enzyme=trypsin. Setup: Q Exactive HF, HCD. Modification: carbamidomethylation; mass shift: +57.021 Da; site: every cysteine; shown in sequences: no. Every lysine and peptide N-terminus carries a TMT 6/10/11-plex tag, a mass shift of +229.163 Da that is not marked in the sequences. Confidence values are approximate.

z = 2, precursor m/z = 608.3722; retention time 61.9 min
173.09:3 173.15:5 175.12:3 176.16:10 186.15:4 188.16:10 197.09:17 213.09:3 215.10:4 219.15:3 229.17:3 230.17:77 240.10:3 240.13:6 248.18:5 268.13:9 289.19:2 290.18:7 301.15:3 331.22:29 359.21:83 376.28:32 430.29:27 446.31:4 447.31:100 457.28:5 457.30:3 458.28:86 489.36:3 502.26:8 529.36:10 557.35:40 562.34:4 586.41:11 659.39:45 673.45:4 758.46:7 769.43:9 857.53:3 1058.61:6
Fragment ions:
* 213.09 = internal PD
* 230.17 = whole tag
* 331.22 = a1
* 359.21 = b1
* 376.28 = y1
* 430.29 = a2
* 447.31 = y2
* 458.28 = b2
* 529.36 = a3
* 557.35 = b3
* 562.34 = y3
* 659.39 = y4
* 758.46 = y5
* 769.43 = b5
* 857.53 = y6
Proposed peptides:
1) EVVPDAK, 0.99
Modifications: only the fixed ones
Chemical formula: C49[13C]8H96N10[15N]2O16
Mass error: +1.8 ppm
Bonds covered: 6 of 6
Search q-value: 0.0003